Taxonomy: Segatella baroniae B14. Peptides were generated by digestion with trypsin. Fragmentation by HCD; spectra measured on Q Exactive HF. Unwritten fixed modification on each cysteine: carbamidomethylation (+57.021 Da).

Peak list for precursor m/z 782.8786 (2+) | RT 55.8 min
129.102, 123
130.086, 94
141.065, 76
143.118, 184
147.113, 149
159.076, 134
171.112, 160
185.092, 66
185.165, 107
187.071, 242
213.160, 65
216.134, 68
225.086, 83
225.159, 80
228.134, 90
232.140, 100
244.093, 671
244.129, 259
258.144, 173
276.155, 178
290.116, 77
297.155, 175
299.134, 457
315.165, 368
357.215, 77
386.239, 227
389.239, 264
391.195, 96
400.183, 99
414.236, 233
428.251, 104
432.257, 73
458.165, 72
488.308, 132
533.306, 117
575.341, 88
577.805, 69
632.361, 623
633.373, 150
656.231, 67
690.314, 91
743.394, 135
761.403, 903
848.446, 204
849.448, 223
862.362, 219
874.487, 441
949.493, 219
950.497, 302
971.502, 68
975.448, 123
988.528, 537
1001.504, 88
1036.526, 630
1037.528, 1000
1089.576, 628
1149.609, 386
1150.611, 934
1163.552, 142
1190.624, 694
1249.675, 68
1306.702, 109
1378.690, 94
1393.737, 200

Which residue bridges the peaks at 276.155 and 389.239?
The residue matching the gap of 113.084 is leucine or isoleucine (L/I), residue mass 113.084.

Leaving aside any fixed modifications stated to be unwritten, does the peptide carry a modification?
No modifications to list.

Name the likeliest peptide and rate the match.
* GEGMTTNIEGSVLEK [0.99]

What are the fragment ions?
761.40 is y7; 1190.62 is y11; 244.09 is b3; 1089.58 is y10; 632.36 is y6; 988.53 is y9; 874.49 is y8; 389.24 is y3; 244.13 is GSV internal; 187.07 is b2; 276.16 is y2; 258.14 is y2-H2O; 147.11 is y1; 743.39 is y7-H2O; 159.08 is a2; 488.31 is y4; 129.10 is y1-H2O; 185.17 is VL-CO internal; 1378.69 is y13; 130.09 is y1-NH3; 228.13 is NI internal; 575.34 is y5; 290.12 is GMT internal; 357.22 is GSVL internal; 458.17 is b5-H2O; 971.50 is y9-NH3; 213.16 is VL internal
Looks chimeric with: AVSGVISTSEVTGVTR (2+, m/z 781.92): 171.11 is b2; 315.17 is b4; 414.24 is b5; 432.26 is y4; 533.31 is y5; 848.45 is y8; 949.49 is y9; 1036.53 is y10; 1149.61 is y11